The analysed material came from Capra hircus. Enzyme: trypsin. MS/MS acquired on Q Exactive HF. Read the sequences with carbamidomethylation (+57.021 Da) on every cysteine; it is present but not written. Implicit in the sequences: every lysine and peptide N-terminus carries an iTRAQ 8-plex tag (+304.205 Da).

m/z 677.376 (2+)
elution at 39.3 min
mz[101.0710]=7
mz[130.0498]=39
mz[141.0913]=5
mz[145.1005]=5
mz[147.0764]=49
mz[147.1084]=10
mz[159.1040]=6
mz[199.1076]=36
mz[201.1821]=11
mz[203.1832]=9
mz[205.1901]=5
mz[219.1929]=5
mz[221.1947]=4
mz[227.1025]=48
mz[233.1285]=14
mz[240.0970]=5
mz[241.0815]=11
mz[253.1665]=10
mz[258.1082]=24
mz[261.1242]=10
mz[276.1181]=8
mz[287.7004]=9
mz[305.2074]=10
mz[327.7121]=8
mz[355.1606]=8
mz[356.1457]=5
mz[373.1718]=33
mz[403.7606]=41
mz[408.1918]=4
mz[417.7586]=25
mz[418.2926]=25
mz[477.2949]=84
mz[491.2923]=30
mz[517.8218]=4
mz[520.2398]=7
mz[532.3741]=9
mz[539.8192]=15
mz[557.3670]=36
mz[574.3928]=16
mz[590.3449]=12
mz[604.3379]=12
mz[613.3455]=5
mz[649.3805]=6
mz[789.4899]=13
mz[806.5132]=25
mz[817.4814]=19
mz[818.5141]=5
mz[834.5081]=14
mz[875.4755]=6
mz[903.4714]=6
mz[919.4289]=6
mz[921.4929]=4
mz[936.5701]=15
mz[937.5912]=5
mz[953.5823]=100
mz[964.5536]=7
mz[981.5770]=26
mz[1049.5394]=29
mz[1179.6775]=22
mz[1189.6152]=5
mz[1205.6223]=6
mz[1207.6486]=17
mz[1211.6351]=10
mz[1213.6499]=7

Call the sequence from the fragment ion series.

The precursor m/z of 677.376 at charge 2+ translates to a neutral mass of 1352.737 Da.

We read the y series from the C-terminus, starting from water plus a proton (19.018):
y1 147.0764: +128.0586 = Q
y2 276.1181: +129.0417 = E
y3 373.1718: +97.0537 = P
y4 520.2398: +147.0680 = F
From the final y ion to the whole peptide (MH+): 833.50 = an unread stretch

For the b series, read from the N-terminus and start from a proton (1.007):
b1 418.2926: +417.2853 = L/I with the terminal +304.21
b2 574.3928: +156.1002 = R
b4 834.5081: +260.1153 = a gap (could be L/I + M(+15.99), or P + Y, in either order)
b5 981.5770: +147.0689 = F
Gap from the last b ion to MH+ - H2O: 354.16 = an unread stretch

Partial sequence: LR<260.1153>FPEQ. Read L as L or I.

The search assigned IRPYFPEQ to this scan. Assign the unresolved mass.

260.1153 = PY (calculated 260.116)
Calculated mass 1352.740 Da; observed 1352.737 Da.

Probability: 99%
Assigned peaks: 101.0710: imm(Q) | 130.0498: y1-NH3+ | 147.0764: y1+ | 258.1082: y2-H2O+ | 276.1181: y2+ | 355.1606: y3-H2O+ | 356.1457: y3-NH3+ | 373.1718: y3+ | 408.1918: internal PYF | 417.7586: b4++ | 418.2926: b1+ | 491.2923: b5++ | 520.2398: y4+ | 539.8192: b6++ | 557.3670: b2-NH3+ | 574.3928: b2+ | 604.3379: b7++ | 806.5132: a4+ | 817.4814: b4-NH3+ | 834.5081: b4+ | 919.4289: y7-NH3+ | 953.5823: a5+ | 964.5536: b5-NH3+ | 981.5770: b5+